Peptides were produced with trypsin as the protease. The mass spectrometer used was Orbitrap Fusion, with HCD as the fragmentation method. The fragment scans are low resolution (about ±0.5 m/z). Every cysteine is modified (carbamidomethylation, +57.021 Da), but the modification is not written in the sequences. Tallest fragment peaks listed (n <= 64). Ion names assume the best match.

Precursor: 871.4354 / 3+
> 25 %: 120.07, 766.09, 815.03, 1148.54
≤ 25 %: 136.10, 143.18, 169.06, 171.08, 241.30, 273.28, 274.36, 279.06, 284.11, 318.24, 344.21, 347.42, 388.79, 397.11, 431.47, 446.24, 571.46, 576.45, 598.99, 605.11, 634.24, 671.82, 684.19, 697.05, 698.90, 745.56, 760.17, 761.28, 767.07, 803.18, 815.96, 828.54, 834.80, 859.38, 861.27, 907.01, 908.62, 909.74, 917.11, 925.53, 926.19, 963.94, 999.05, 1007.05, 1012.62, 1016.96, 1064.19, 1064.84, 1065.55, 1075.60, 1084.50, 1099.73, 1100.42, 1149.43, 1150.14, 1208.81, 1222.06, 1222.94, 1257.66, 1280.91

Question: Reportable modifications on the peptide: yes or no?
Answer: No.

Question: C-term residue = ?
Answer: Lysine, written K.

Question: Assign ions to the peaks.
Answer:
y3 +TVK	347.42
y4 +V	446.24
y8	908.62
y10(2+) +KD	576.45
y11 +G	1208.81
y13(2+) +LA	697.05
y16(2+) +AEQ	861.27
y19(2+) +DYQ	1064.19
y21(2+) +PA	1148.54
y21(3+)	766.09
y22(2+) +F	1222.06
y22(3+)	815.03
b2 +VA	171.08
b3 +F	318.24
a2	143.18
imm F	120.07
imm Y	136.10

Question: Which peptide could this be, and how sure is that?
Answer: VAFPADYQAEQLAGKDAEFDVTVK - 0.99

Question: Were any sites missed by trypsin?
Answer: Cleavage was missed after K15, for a total of 1.